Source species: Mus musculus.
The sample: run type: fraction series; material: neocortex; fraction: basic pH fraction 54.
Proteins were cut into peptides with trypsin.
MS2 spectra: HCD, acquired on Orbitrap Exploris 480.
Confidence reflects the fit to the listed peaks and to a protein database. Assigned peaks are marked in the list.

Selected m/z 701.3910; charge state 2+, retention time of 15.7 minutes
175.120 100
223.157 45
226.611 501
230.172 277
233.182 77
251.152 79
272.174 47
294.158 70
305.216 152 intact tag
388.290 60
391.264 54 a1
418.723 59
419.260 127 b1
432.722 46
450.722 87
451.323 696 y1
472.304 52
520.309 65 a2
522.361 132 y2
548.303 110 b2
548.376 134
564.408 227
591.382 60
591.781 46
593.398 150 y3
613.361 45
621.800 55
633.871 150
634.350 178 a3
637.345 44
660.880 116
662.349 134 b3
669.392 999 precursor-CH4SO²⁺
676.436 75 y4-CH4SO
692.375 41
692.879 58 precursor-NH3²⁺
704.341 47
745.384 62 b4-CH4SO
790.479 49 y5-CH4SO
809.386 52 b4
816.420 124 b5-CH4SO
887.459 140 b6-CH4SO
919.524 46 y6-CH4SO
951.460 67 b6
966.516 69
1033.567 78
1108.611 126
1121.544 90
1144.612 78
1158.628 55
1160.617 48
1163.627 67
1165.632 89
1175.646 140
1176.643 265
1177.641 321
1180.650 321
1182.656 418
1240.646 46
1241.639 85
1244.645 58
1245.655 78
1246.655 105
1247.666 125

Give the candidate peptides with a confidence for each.
[TMTpro]-NENM[Oxidation]AAK[TMTpro]
Est. probability: 0.99

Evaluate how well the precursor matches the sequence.
The computed m/z is 701.3862; the error is therefore +6.8 ppm.

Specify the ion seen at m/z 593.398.
Ion y3 is the peak at m/z 593.398: the last 3 residues (AAK), charge 1+.

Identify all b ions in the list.
b1, b2, b3, b4 and b6.